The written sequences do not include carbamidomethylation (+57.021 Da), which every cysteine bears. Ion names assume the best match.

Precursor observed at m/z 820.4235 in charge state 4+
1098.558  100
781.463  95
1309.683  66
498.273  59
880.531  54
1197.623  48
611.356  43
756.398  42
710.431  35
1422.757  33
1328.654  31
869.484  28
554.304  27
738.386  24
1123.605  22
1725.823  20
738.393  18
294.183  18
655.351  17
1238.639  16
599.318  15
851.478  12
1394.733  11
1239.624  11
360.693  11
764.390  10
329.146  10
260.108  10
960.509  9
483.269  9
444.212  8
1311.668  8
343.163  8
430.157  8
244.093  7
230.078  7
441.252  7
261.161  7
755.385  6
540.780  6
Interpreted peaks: {"ND internal": 230.078, "NE internal": 244.093, "MQ internal": 260.108, "y2": 294.183, "NDV internal": 329.146, "LND internal": 343.163, "ADNE internal": 430.157, "y3": 441.252, "TLND internal": 444.212, "b5": 483.269, "y4": 498.273, "b11-H2O(2+)": 540.780, "b6": 554.304, "b12(2+)": 599.318, "y5": 611.356, "b7": 655.351, "y6": 710.431, "b8-H2O": 738.386, "b15-H2O(2+)": 755.385, "b8": 756.398, "b15(2+)": 764.390, "y7": 781.463, "b9-H2O": 851.478, "b9": 869.484, "y8": 880.531, "b11": 1098.558, "y10": 1123.605, "b12": 1197.623, "y11": 1238.639, "y12": 1309.683, "b13": 1328.654, "y13": 1422.757, "b17-H2O": 1725.823}
Potential peptides:
- RTGPAATTLNDVMQAESIIADNEVAVIGFFK (high)
Chemical formula: C144H232N38O47S
Calculated mass: 3277.6653 Da
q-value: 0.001
Precursor neutral mass: 3277.665 Da

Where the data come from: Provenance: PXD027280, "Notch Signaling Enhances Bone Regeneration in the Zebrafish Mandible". The biological material was derived from Danio rerio. The enzyme used for digestion was trypsin. Instrument: Q Exactive HF. Multiply charged fragments may be listed at their singly charged m/z, since the data were charge-deconvoluted.